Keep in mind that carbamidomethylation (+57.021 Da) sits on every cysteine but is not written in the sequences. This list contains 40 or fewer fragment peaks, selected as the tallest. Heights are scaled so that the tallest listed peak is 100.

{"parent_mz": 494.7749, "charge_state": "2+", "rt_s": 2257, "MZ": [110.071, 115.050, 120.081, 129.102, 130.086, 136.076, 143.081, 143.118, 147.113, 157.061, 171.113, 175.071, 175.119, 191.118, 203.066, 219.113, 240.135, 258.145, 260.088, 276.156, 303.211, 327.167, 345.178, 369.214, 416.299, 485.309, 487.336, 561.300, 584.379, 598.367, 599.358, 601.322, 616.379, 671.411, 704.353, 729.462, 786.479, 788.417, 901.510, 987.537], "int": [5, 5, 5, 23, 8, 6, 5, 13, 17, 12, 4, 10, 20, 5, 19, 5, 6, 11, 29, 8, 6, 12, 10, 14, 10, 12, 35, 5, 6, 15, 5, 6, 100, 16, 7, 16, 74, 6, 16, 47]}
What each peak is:
- 143.12: GI-CO internal
- 171.11: GI internal
- 175.07: a2
- 175.12: y1
- 203.07: b2
- 260.09: b3
- 303.21: y2
- 416.30: y3
- 487.34: y4
- 598.37: y5-H2O
- 616.38: y5
- 729.46: y6
- 786.48: y7
- 901.51: y8
Best candidate: SDGIEALKR - 99%
Modified residues: none
Molecular formula: C41H73N13O15
Error: +0.3 ppm
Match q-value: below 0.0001
Protein match: Thioredoxin domain-containing protein (g.19013, A0A1B6F5V9)
Precursor neutral mass: 987.535 Da
Order not fixed by the main ion series: none

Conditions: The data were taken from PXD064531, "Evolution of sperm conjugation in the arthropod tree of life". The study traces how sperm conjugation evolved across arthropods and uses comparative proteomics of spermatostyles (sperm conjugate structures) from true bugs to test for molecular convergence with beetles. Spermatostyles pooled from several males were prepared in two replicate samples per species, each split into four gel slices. The sample: organism: Cuerna striata; material: spermatostyles (pooled from several males); extract: SDS-PAGE gel slice, in-gel tryptic digest; fraction: gel slice 3. Digestion enzyme: trypsin. Measurements were performed with Orbitrap Fusion Lumos as the instrument.